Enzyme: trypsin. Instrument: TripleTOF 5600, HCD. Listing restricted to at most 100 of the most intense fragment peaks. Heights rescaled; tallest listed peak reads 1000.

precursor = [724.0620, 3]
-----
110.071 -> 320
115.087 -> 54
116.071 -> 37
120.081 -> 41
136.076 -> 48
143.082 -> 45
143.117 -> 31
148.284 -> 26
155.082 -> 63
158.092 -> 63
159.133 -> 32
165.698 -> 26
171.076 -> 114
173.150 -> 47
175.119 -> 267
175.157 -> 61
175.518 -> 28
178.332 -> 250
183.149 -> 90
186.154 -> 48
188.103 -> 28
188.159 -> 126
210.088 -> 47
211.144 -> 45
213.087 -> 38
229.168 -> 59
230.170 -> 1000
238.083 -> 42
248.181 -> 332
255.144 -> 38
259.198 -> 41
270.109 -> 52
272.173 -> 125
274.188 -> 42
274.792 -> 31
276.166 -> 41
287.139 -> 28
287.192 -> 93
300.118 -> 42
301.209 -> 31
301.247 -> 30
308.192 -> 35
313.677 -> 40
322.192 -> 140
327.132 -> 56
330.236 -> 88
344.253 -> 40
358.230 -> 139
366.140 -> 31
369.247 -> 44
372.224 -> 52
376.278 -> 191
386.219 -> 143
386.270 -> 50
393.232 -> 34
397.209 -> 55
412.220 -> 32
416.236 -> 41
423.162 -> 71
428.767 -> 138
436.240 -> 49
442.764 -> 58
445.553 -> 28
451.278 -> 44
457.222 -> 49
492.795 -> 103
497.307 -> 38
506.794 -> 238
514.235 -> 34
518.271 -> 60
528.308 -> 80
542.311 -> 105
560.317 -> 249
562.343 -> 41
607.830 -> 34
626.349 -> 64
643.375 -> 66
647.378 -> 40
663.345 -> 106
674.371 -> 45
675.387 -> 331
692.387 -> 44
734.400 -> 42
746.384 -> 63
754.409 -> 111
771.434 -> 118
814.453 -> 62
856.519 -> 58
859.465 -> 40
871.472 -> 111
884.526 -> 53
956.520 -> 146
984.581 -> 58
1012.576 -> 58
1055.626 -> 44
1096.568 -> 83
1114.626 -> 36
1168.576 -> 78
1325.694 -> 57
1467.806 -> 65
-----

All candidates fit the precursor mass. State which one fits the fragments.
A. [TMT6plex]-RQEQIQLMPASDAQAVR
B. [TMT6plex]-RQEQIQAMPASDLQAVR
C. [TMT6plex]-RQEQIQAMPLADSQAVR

Pick C, [TMT6plex]-RQEQIQAMPLADSQAVR. Matched b and y ions by option: 12 for A, 15 for B and 17 for C.

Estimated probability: 99%
Peak labels:
158.092 y1-NH3
175.119 y1
230.170 cleaved tag
274.188 y2
313.677 b3-NH3 2+
322.192 b3 2+
386.219 b4 2+
386.270 b1
397.209 PLAD internal
442.764 b5 2+
497.307 b2-NH3
506.794 b6 2+
542.311 b7 2+
560.317 y5
607.830 b8 2+
626.349 b3-NH3
643.375 b3
746.384 y7
754.409 b4-NH3
771.434 b4
856.519 a5
859.465 y8
884.526 b5
956.520 y9
984.581 a6
1012.576 b6